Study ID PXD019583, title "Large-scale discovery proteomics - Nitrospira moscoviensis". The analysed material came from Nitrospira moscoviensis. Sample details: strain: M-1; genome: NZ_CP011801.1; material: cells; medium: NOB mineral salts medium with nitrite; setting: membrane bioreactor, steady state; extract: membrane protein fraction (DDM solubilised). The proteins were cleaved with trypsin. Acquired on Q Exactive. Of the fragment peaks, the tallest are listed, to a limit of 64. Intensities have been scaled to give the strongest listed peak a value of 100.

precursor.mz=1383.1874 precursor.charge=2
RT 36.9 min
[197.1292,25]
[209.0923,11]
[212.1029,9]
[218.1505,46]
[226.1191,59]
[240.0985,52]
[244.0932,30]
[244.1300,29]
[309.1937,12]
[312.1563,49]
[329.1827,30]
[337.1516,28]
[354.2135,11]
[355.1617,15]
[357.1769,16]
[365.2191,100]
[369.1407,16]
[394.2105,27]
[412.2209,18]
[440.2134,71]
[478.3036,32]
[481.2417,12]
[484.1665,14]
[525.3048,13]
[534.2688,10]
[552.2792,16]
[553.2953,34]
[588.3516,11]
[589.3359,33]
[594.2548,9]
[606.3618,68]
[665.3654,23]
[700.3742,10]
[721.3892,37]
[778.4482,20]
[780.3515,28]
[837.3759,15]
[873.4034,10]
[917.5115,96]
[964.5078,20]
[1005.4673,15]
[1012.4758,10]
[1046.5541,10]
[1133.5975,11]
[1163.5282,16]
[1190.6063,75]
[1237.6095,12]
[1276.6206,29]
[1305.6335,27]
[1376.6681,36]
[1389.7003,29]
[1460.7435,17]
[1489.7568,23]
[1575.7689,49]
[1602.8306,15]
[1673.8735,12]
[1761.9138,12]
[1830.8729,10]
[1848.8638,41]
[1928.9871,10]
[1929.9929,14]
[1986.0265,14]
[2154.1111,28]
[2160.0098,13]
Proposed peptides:
- (-17.03)-QQEDKPAGPASALLADGSEPVDQIFAK 99%
Mods: cyclisation to pyroglutamate on the N-terminus; Precursor error: +1.7 ppm; Explained intensity: 83%; Protein match: Putative dihem cytochrome c (NITMOv2_3642, A0A0K2GGR8); Protein positions: 309-335; Species: Nitrospira moscoviensis; Order not fixed by the main ion series: Q1-Q2, P6-A7, P9-A10, G17-S18, P20-V21, A26-K27
Assignments: 197.13 (internal PV) | 212.10 (a2) | 218.15 (y2) | 226.12 (internal PAG) | 240.10 (b2) | 244.09 (internal DQ) | 244.13 (internal DK) | 312.16 (internal PVD) | 354.21 (internal KPAG) | 357.18 (internal DQI) | 365.22 (y3) | 369.14 (b3) | 394.21 (internal PAGPA) | 412.22 (internal DKPA) | 440.21 (internal PVDQ) | 478.30 (y4) | 481.24 (internal PAGPAS) | 484.17 (b4) | 553.30 (internal PVDQI) | 589.34 (y5-NH3) | 594.25 (b5-H2O) | 606.36 (y5) | 721.39 (y6) | 780.35 (b7) | 837.38 (b8) | 917.51 (y8) | 1005.47 (b10) | 1046.55 (y9) | 1163.53 (b12) | 1190.61 (y11) | 1276.62 (b13) | 1305.63 (y12) | 1376.67 (y13) | 1389.70 (b14) | 1460.74 (b15) | 1489.76 (y14) | 1575.77 (b16) | 1602.83 (y15) | 1673.87 (y16) | 1848.86 (b19) | 1928.99 (y19) | 1929.99 (y19 isotope) | 1986.03 (y20) | 2154.11 (y22) | 2160.01 (b22)